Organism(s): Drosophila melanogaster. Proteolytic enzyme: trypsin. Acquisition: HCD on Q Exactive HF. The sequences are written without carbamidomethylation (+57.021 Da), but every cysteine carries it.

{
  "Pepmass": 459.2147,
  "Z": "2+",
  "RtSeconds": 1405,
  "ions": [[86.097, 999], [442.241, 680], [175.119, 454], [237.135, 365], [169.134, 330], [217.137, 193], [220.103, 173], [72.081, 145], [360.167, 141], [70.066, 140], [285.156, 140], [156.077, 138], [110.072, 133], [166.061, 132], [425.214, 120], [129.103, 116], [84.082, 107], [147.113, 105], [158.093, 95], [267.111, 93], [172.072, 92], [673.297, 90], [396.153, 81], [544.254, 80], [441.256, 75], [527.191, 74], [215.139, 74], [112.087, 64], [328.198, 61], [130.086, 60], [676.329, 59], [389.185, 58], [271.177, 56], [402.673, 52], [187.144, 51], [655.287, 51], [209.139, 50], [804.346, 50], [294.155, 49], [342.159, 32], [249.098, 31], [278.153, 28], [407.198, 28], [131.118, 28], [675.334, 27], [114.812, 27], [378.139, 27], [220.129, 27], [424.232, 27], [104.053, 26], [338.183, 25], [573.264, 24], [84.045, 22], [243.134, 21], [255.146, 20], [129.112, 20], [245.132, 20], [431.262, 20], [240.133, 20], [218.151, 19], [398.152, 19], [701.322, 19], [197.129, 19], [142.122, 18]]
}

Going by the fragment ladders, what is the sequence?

Charge 2+ and m/z 459.2147 put the neutral mass of the precursor at 916.415 Da.

y series, C-terminal residue first, counted from water plus a proton (19.018):
y1 147.113: +128.095 = K
y2 278.153: +131.040 = M
y3 407.198: +129.045 = E
y4 544.254: +137.056 = H
y5 673.297: +129.043 = E
Delta mass, final y ion to intact peptide (MH+): 244.13 = a gap that could be F + P, or L/I + M

The steps fix [244.13]EHEMK, where a mass stands for residues that they leave open.

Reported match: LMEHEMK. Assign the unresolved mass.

244.13: LM, 244.125 by calculation
Its calculated mass is 916.415 Da, and the precursor gives 916.415.

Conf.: 0.99
Identified fragments: 84.045: immonium E-H2O, 84.082: immonium K-NH3, 86.097: immonium L/I, 104.053: immonium M, 110.072: immonium H, 129.103: y1-H2O, 130.086: y1-NH3, 147.113: y1, 217.137: a2, 245.132: b2, 278.153: y2, 378.139: int EHE-H2O, 389.185: y3-H2O, 396.153: int EHE, 398.152: int MEH, 402.673: y6²⁺, 407.198: y3, 527.191: int MEHE, 544.254: y4, 655.287: y5-H2O, 673.297: y5